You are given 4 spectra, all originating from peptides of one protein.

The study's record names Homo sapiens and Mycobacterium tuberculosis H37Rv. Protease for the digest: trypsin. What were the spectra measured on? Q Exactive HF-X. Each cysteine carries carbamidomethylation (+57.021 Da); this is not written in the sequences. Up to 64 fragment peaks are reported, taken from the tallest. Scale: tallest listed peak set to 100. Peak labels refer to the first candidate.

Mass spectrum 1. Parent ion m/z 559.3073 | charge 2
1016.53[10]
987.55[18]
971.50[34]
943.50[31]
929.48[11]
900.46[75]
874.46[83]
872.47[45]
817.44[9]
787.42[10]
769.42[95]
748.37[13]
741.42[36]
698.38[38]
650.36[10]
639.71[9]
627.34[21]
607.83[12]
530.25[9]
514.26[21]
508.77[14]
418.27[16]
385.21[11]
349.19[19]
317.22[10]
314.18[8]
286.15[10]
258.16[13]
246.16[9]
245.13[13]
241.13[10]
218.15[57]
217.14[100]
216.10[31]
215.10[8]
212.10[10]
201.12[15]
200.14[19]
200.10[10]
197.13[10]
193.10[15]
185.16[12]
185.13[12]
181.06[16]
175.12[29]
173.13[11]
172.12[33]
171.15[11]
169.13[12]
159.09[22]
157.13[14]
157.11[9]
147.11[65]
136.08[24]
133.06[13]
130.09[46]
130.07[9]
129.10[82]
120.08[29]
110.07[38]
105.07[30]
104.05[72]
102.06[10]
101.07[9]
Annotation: y1 (147.11); y2 (218.15); y3 (349.19); b4 (514.26); b5 (627.34); b5^2 (314.18); b6 (698.38); b7 (769.42); b7^2 (385.21); b8 (900.46); b9 (971.50); y1-H2O (129.10); y1-NH3 (130.09); y2-H2O (200.14); y2-NH3 (201.12); y9-H2O (943.50); a7 (741.42); a8 (872.47); imm. E (102.06); imm. M (104.05)
ID: RDEIIAAMAK
Reliability: 99%

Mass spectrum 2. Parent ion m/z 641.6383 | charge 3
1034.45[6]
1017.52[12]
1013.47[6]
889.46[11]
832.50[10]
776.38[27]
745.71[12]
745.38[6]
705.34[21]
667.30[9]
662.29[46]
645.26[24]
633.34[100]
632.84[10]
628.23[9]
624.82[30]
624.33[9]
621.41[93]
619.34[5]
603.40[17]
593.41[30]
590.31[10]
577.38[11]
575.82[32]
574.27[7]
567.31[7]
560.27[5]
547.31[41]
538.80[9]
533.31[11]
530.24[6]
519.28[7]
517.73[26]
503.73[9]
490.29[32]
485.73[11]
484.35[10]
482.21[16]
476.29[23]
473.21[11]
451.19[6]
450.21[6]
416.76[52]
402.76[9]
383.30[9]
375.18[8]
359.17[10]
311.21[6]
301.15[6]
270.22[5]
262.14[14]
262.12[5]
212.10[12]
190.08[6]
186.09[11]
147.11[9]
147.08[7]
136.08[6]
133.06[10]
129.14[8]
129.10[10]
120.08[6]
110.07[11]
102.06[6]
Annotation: y1 (147.11); y2 (262.14); y5 (519.28); y6 (590.31); y7 (705.34); y8 (776.38); y9 (889.46); y11 (1017.52); b3 (186.09); b10^2 (482.21); b11 (1034.45); b11^2 (517.73); b12^2 (574.27); b14^2 (667.30); y1-H2O (129.10); imm. E (102.06); imm. H (110.07)
ID: GGAM[Oxidation]GHLHEGALADAASVDK
Reliability: 99%

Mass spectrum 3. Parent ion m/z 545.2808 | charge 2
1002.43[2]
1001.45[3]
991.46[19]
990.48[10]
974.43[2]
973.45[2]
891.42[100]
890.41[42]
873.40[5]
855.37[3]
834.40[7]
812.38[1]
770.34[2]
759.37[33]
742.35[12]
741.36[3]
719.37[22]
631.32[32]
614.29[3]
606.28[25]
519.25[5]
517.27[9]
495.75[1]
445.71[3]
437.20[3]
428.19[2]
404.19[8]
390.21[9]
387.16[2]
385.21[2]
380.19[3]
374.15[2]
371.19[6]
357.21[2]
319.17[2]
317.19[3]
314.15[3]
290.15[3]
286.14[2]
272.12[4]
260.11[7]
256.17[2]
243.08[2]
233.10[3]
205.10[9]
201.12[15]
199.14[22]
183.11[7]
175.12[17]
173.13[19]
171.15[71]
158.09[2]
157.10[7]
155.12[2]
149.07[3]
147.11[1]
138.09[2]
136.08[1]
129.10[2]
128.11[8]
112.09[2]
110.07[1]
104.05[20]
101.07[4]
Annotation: y1 (175.12); y3 (319.17); y4 (390.21); y5 (519.25); y6 (606.28); y7 (719.37); y8 (834.40); y9 (891.42); y10 (990.48); y10^2 (495.75); b2 (199.14); b3 (256.17); b4 (371.19); y1-NH3 (158.09); y9-H2O (873.40); y10-NH3 (973.45); a2 (171.15); internal-VG-CO (129.10); internal-VG (157.10); internal-LS-CO (173.13); internal-LS-H2O (183.11); internal-LS (201.12); internal-VGD (272.12); internal-GDL (286.14); internal-VGDL (385.21); imm. R-NH3 (112.09)
ID: VVGDLSEAGSR
Reliability: 99%

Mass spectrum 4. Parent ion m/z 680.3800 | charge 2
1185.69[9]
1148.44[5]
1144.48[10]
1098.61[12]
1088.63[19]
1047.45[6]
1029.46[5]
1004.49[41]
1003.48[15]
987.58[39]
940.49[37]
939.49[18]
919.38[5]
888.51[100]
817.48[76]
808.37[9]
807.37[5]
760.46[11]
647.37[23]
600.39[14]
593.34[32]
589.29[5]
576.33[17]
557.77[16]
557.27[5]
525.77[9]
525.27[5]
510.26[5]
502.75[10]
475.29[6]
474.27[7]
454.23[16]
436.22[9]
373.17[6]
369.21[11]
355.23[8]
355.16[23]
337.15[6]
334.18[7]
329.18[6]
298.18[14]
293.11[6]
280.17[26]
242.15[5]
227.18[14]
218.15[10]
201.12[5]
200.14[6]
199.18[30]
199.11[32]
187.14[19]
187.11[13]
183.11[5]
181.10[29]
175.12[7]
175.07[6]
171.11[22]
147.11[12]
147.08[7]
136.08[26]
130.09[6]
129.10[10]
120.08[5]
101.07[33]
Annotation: y1 (147.11); y4 (475.29); y5 (576.33); y6 (647.37); y7 (760.46); y8 (817.48); y9 (888.51); y10 (987.58); y11 (1088.63); y12 (1185.69); y12^2 (593.34); b2 (175.07); b4 (373.17); y1-H2O (129.10); y1-NH3 (130.09); b4-H2O (355.16); b5-H2O (454.23); b6-H2O (525.27); a2 (147.08); internal-VA (171.11); internal-PT-H2O (181.10); internal-TV-H2O (183.11); internal-PT (199.11); internal-TV (201.12); internal-AGL (242.15); internal-PTV-H2O (280.17); internal-PTV (298.18); internal-NTL (329.18); internal-PTVA (369.21)
ID: SSPTVAGLATNTLK
Reliability: 99%
Likely interfering peptide: LIQPVAM[Oxidation]DEGLR, 2+, precursor 679.36. Ions: y1 (175.12); b2 (227.18); b3 (355.23); y4 (474.27); y5 (589.29); y7 (807.37); y9 (1003.48)

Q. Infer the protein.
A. Probable fatty acid synthase Fas (Fatty acid synthetase) (fas, P95029, Mycobacterium tuberculosis).